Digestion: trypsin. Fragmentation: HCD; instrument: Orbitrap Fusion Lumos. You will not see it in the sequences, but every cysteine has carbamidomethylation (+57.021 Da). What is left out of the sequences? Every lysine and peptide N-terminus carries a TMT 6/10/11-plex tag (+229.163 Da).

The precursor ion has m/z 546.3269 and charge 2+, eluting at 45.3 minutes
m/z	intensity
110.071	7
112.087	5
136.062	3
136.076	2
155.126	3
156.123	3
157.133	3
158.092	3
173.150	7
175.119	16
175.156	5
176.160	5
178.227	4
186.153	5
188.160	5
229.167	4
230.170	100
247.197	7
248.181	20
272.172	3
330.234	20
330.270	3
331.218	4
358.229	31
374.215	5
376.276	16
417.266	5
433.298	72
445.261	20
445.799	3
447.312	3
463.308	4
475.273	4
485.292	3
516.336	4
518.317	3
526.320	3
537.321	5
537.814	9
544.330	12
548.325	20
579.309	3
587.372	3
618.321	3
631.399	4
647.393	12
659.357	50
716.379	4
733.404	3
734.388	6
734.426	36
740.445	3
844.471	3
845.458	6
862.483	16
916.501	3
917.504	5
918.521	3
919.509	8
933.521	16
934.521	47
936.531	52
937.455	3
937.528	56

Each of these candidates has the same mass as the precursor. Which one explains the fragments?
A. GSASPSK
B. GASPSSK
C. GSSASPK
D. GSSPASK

Candidate B, GASPSSK.

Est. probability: 85%
Identified fragments: tag ion 230.170, a2 330.234, b2 358.229, y1 376.276, a3 417.266, b3 445.261, y2 463.308, precursor-H2O++ 537.321, precursor-NH3++ 537.814, y4 647.393, b6 716.379, y5 734.426